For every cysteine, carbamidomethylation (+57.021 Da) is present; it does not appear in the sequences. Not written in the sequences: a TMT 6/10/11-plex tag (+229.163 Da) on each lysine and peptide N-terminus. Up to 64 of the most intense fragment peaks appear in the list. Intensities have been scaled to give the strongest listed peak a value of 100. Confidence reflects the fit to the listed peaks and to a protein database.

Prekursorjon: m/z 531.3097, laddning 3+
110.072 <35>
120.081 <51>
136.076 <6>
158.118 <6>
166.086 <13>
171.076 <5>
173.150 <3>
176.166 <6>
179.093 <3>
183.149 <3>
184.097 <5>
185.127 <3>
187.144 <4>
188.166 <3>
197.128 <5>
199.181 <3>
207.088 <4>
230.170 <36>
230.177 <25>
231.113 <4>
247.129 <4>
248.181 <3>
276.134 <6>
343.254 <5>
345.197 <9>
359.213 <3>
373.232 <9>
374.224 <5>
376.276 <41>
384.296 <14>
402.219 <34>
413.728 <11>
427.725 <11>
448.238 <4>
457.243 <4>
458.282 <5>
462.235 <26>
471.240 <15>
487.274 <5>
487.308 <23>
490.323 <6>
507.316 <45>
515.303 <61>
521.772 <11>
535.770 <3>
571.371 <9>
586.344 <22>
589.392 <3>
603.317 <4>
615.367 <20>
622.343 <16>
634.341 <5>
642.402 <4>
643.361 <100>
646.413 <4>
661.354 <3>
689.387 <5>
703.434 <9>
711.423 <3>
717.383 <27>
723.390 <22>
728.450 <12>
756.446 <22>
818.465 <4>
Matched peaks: 376.276 = y1+; 507.316 = y2+; 622.343 = y3+; 723.390 = y4+; 345.197 = b1+; 402.219 = b2+; 515.303 = b3+; 643.361 = b4+; 756.446 = b5+; 818.465 = y5-H2O+; 374.224 = a2+; 487.308 = a3+; 615.367 = a4+; 728.450 = a5+; 230.170 = whole tag
Proposed peptide: DGLQLLTDMK, secure
Elemental formula: C64[13C]8H124N14[15N]2O21S | Bonds covered: 9 of 9 | Observed mass: 1590.907 Da | Order not fixed by the main ion series: none

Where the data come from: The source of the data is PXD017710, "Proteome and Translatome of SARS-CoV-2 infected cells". The biological source of the sample is Homo sapiens. Recorded for this sample: run type: fraction series; material: cells; fraction: 5. Protease: trypsin. Fragmentation was carried out by HCD, with Q Exactive HF as the instrument.